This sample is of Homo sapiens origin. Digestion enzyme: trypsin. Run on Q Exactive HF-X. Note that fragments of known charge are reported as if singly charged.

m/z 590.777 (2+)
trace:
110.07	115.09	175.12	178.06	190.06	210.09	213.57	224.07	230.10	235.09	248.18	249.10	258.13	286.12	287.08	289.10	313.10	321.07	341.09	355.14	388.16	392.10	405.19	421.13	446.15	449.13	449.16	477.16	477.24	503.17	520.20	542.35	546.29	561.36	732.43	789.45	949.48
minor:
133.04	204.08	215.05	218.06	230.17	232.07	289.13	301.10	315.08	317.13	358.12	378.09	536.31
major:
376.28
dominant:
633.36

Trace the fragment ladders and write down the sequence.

Taking the precursor at m/z 590.777 with its charge of 2+, we get a neutral mass of 1179.539 Da.

The y ladder begins at 19.018 (water plus a proton) and is read from the C-terminus:
y1 376.28: +357.26 = K(+229.16)
y2 536.31: +160.03 = C(+57.02)
y3 633.36: +97.05 = P
y4 732.43: +99.07 = V
y5 789.45: +57.02 = G
y6 949.48: +160.03 = C(+57.02)
The last y ion falls 231.07 short of MH+, which corresponds to a mass that would fit A + C(+57.02)

Reading the b ions from the N-terminus, with a proton (1.007) as the start:
b2 232.07: +231.06 = a mass that would fit A + C(+57.02)
b3 392.10: +160.03 = C(+57.02)
b4 449.13: +57.03 = G

Result: {231.06}C(cam)GVPC(cam)K(tmt), incomplete where a mass is shown.

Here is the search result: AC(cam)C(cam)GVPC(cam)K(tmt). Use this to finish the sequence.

231.06: AC(cam), 231.068 by calculation
Whole peptide: calculated 1179.540 Da, measured 1179.539.

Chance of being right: 99%
Fragment matches: {"133.04": "immonium C(cam)", "190.06": "internal-C(cam)G-CO", "204.08": "a2", "218.06": "internal-C(cam)G", "230.17": "tag ion", "232.07": "b2", "317.13": "internal-C(cam)GV", "321.07": "internal-C(cam)C(cam)", "376.28": "y1", "378.09": "internal-C(cam)C(cam)G", "392.10": "b3", "421.13": "a4", "449.13": "b4", "477.16": "internal-C(cam)C(cam)GV", "536.31": "y2", "633.36": "y3", "732.43": "y4", "789.45": "y5", "949.48": "y6"}